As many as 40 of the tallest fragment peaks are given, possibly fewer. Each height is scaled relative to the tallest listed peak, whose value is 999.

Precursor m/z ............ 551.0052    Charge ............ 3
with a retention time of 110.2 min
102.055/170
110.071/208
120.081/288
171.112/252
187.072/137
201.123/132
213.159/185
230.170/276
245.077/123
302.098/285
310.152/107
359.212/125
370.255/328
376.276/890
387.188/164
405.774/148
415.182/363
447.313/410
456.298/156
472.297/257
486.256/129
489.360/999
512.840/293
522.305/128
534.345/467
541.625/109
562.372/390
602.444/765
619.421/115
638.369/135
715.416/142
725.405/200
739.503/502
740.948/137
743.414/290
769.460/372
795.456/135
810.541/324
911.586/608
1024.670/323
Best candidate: IGEDIVITAHILK(tmt) 99%
Molecular formula: C73[13C]4H132N17[15N]O21; Calculated monoisotopic mass: 1649.9919 Da; Share of listed intensity explained: 75%; Backbone bonds with an ion: 11 of 12; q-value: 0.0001; From protein: Thioesterase domain-containing protein (ACOT13, A0ABI7ZDU6); Protein positions: 96-108; Protein's organism: Felis catus; Order not fixed by the main ion series: E3-D4
Assigned peaks: {"y2": 489.36, "y1": 376.28, "y3": 602.44, "y6": 911.59, "y4": 739.50, "y8(2+)": 562.37, "y12(2+)": 769.46, "b4": 415.18, "y4(2+)": 370.26, "y5": 810.54, "y7": 1024.67, "y7(2+)": 512.84, "internal GED": 302.10, "cleaved tag": 230.17, "b2": 171.11, "H immonium": 110.07, "internal IV": 213.16, "E immonium": 102.06, "a4": 387.19, "y6(2+)": 456.30, "y5(2+)": 405.77, "y11(2+)": 740.95, "internal GE": 187.07, "b12(2+)": 638.37, "internal ED": 245.08, "internal TAH": 310.15}

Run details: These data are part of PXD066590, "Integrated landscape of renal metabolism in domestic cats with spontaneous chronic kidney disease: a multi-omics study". Organism of origin: Felis catus. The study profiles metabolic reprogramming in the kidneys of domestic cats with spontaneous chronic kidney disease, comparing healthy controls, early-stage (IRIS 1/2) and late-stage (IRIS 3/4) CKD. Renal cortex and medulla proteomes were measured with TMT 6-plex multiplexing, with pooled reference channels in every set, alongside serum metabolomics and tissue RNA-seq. The peptides result from digestion with trypsin. Analysis was carried out on Orbitrap Fusion Lumos.